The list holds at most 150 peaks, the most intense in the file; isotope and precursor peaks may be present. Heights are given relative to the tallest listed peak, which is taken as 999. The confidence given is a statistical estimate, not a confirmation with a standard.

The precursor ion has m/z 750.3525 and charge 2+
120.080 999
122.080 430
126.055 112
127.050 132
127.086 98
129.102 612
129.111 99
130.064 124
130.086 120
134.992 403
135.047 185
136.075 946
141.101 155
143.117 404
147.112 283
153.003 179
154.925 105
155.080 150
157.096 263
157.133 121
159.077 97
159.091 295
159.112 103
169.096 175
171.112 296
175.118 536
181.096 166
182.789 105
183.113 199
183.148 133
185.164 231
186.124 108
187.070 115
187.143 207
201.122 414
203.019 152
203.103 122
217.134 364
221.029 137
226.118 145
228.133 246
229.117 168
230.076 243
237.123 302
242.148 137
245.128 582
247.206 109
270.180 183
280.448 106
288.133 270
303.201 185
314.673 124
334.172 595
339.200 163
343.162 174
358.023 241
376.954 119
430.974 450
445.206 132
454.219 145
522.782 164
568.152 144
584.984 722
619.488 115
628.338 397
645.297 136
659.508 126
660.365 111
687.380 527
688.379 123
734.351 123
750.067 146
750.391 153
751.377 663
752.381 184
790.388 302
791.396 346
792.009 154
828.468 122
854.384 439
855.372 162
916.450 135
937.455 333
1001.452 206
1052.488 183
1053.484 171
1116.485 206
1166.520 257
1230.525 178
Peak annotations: y(1) (147.112), y(3) (303.201), y(8) (854.384), y(9) (1001.452), y(10) (1116.485), y(11) (1230.525), b(2) (157.096), b(3) (270.180), y(1)-NH3 (130.086), y(7)-CH4SO (687.380), y(7)-NH3 (734.351), y(8)-CH4SO (790.388), y(9)-CH4SO (937.455), y(10)-CH4SO (1052.488), y(11)-CH4SO (1166.520), a(2) (129.102), Imm-F (120.080), y(7)-CH4SO 13C (688.379), y(10)-CH4SO 13C (1053.484)
Best candidate: VGINDFCPM(ox)GFGVK - confident
Formula: C67H102N16O19S2; Monoisotopic mass: 1498.6949 Da; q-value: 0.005; Protein match: Biglycan (Bgn, P28653); Species: Mus musculus; Precursor neutral mass: 1498.690 Da; Order taken from the database: V1-G2, C7-F11, G12-V13

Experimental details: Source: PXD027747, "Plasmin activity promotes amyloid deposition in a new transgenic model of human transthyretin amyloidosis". Origin (species): Mus musculus. The protein sample was treated with trypsin for digestion. Instrument: Q Exactive, HCD.